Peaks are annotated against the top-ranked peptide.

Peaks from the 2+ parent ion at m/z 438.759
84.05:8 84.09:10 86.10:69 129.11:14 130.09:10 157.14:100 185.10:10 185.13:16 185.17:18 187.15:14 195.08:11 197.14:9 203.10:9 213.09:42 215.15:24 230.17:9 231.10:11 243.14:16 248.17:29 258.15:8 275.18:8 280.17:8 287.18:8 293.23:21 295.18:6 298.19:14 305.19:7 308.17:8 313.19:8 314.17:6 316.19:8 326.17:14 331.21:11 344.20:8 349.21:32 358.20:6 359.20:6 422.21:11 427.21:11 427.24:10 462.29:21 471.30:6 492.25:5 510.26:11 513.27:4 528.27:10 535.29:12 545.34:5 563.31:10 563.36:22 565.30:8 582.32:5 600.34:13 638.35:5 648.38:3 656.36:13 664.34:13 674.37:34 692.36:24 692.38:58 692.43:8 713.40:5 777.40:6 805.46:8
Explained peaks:
349.21  y3
462.29  y4
692.38  y6
805.46  y7
314.17  b3
674.37  y6-H2O
Top candidate: AIETLTTK
Estimated confidence: firm
Theoretical neutral mass: 875.4964 Da; Bonds covered: 5 of 7; Precursor neutral mass: 875.503 Da; Order not shown by the fragments: T6-K8

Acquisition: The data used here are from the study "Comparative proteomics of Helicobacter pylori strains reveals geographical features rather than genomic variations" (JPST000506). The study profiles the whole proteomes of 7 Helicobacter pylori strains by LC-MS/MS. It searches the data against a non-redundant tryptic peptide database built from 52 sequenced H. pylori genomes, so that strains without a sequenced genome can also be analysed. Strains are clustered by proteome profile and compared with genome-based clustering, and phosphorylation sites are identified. Sample conditions: organism: Helicobacter pylori. Digested with trypsin.